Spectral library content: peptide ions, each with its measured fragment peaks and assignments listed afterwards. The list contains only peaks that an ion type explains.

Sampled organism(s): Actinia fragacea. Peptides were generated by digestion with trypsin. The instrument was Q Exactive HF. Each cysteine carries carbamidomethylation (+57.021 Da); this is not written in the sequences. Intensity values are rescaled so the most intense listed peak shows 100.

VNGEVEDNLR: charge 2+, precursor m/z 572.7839
```
102.055/13 imm(E)
172.071/14 internal NG
175.118/31 y1
186.123/13 a2
187.071/7 internal GE
197.091/21 b2-NH3
201.122/23 internal EV-CO
214.118/38 b2
229.117/8 internal EV
271.139/13 b3
286.138/10 internal GEV
288.202/9 y2
301.112/15 internal NGE
383.154/18 b4-NH3
400.181/7 b4
402.244/28 y3
517.270/34 y4
646.312/76 y5
745.379/89 y6
874.420/17 y7
931.442/100 y8
1028.460/15 y9-NH3
1045.488/27 y9
```
Reliability: 0.99

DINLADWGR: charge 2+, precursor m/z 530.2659
```
159.091/10 imm(W)
175.118/17 y1
201.122/100 a2
229.117/24 b2
343.159/17 b3
418.217/31 y3
533.244/13 y4
604.280/20 y5
717.361/12 y6
814.375/7 y7-NH3
831.402/22 y7
```
Reliability: 0.99

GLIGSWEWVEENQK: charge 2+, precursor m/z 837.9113
```
143.117/46 a2
147.112/26 y1
159.091/61 imm(W)
171.112/78 b2
284.195/66 b3
341.217/33 b4
389.212/39 y3
647.294/45 y5
746.366/51 y6
932.441/100 y7
1061.483/69 y8
1247.560/36 y9
1391.613/81 y11
```
Reliability: 0.99

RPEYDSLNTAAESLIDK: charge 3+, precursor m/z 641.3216
```
102.055/10 imm(E)
129.102/16 y1-H2O
130.086/9 y1-NH3
136.075/18 imm(Y)
143.081/9 internal AA
145.096/10 internal TA-CO
147.112/24 y1
155.081/9 internal TA-H2O
173.091/13 internal TA
173.128/12 internal SL-CO
188.102/8 internal NT-CO
198.086/25 internal NT-H2O
201.086/13 internal AE
201.122/15 internal SL
216.097/21 internal NT
228.133/9 internal LN
254.160/8 b2
262.138/41 y2
270.107/9 internal AES-H2O
288.117/11 internal AES
365.660/7 b6-H2O++
374.665/8 b6++
375.222/26 y3
401.200/11 internal AESL
488.228/11 b8++
488.304/10 y4
522.268/9 y10-H2O++
529.745/37 b9-H2O++
538.750/19 b9++
565.263/11 b10-H2O++
575.336/39 y5
661.290/42 b5
704.377/37 y6
730.310/29 b6-H2O
748.321/100 b6
775.414/90 y7
833.409/31 a7
843.394/10 b7-H2O
846.451/44 y8
861.405/70 b7
947.502/19 y9
975.447/44 b8
1043.536/9 y10-H2O
1044.516/8 y10-NH3
1058.486/9 b9-H2O
1061.541/13 y10
```
Reliability: 0.99

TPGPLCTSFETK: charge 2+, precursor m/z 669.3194
```
102.055/18 imm(E)
120.080/37 imm(F)
129.102/100 y1-H2O
130.086/25 y1-NH3
147.112/43 y1
171.112/33 a2
199.107/17 b2
228.133/11 a3
248.160/30 y2
256.128/10 b3
541.759/18 y9++
618.795/38 y11++
712.347/17 y6
872.376/29 y7
1082.510/16 y9
1139.533/24 y10
```
Reliability: 0.90